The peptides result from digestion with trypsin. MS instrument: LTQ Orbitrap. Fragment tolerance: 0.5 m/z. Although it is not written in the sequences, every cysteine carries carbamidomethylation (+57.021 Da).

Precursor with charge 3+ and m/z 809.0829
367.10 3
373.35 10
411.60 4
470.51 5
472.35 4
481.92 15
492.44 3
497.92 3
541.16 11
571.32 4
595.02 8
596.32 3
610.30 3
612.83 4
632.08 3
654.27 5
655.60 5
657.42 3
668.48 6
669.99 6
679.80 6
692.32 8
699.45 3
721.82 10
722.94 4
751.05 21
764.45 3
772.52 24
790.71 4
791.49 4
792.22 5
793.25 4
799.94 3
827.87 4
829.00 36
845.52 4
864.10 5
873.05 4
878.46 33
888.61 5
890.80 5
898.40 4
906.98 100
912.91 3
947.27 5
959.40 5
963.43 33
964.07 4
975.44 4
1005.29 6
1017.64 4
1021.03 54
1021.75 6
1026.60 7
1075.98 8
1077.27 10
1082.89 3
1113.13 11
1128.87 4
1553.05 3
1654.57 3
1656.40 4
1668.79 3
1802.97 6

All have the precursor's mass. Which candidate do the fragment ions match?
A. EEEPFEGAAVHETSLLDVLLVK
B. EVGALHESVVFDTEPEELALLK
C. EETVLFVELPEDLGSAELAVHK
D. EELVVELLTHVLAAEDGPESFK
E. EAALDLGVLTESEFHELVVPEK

Choice E (EAALDLGVLTESEFHELVVPEK). Matched b and y ion counts: 5 for A, 6 for B, 1 for C, 5 for D and 18 for E.

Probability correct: 0.99
Marked peaks:
  367.10 b4-H2O
  373.35 y3
  472.35 y4
  481.92 y12+++
  571.32 y5
  657.42 y11++
  721.82 y12++
  772.52 y13++
  829.00 y14++
  878.46 y15++
  906.98 y16++
  963.43 y17++
  1021.03 y18++
  1077.27 y19++
  1113.13 y20++